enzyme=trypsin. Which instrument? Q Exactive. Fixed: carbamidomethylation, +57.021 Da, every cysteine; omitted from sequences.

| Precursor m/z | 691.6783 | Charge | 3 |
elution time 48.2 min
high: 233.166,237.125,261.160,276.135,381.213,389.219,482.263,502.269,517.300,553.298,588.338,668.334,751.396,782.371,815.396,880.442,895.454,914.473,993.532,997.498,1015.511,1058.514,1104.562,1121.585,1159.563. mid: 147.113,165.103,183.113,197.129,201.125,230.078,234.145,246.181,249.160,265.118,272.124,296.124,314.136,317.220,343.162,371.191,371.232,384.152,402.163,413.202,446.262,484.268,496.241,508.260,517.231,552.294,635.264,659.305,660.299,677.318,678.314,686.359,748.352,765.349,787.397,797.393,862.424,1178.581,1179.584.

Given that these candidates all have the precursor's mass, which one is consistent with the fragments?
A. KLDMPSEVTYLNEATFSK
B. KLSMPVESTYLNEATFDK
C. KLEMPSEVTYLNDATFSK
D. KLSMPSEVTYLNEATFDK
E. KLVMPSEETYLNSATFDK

C (KLEMPSEVTYLNDATFSK). Ion matches (b and y): 5 for A, 1 for B, 18 for C, 1 for D and 10 for E.

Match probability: 99%
Annotation: {"147.11": "y_1", "183.11": "internal VT-H2O", "201.13": "internal VT", "230.08": "internal ND", "234.15": "y_2", "237.13": "internal TY-CO", "265.12": "internal TY", "296.12": "internal PSE-H2O", "314.14": "internal PSE", "343.16": "internal LND", "371.23": "b_3", "381.21": "y_3", "402.16": "internal NDAT", "413.20": "internal PSEV", "482.26": "y_4", "502.27": "b_4", "508.26": "b_9^2", "553.30": "y_5", "668.33": "y_6", "677.32": "internal PSEVTY", "686.36": "b_6", "765.35": "y_7-NH3", "782.37": "y_7", "797.39": "b_7-H2O", "815.40": "b_7", "895.45": "y_8", "914.47": "b_8", "997.50": "b_9-H2O", "1015.51": "b_9", "1058.51": "y_9", "1159.56": "y_10", "1178.58": "b_10", "1179.58": "b_10 M+1"}